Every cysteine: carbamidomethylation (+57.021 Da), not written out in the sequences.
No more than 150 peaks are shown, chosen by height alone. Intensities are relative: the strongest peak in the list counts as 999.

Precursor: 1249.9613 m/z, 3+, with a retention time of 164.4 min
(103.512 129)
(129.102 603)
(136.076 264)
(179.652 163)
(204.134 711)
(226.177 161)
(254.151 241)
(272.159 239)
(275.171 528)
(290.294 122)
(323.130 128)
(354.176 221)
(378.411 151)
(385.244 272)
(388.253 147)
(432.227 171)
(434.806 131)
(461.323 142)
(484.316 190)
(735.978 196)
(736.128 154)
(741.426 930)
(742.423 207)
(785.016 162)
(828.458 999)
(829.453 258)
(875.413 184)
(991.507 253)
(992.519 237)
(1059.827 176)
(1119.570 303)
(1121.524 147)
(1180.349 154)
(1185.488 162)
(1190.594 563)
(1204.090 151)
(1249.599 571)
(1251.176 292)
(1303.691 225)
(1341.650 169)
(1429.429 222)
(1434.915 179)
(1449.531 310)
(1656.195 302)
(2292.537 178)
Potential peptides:
* ASLLVSNQN[Deamidated]GNMYTSSVYGSLASVLAQYSPQQLAGK | 45%
* ASLLVSNQNGNMYTSSVYGSLASVLAQYSPQQLAGK isolated at M+1 | 20%
* ASLLVSN[Deamidated]QNGNMYTSSVYGSLASVLAQYSPQQLAGK | 10%
* ASLLVSNQNGN[Deamidated]MYTSSVYGSLASVLAQYSPQQLAGK | 10%
Species: Homo sapiens
Measured neutral mass: 3746.862 Da
Identified fragments under the best match: y8 828.458 | y7 741.426 | y2 204.134 | y1-H2O 129.102 | y11 1190.594 | y3 275.171 | y10 1119.570 | b4 385.244 | immonium Y 136.076 | y9 991.507 | b3-H2O 254.151 | b3 272.159 | y9 M+1 992.519 | y12 1303.691 | internal PQQ 354.176 | y7 M+1 742.423 | b5 484.316 | y4 388.253

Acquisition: Sample origin: Homo sapiens. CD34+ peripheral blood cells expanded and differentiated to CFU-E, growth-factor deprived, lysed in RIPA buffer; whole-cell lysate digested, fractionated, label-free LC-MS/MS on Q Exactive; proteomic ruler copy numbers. Sample conditions: strain: primary erythroid progenitor (CFU-E) cells; material: whole cell lysate; clinical group: healthy donor; treatment: unstimulated, growth factor deprived; method: label-free LC-MS/MS, Q Exactive. For digestion, trypsin was used. Peptide fragmentation: HCD.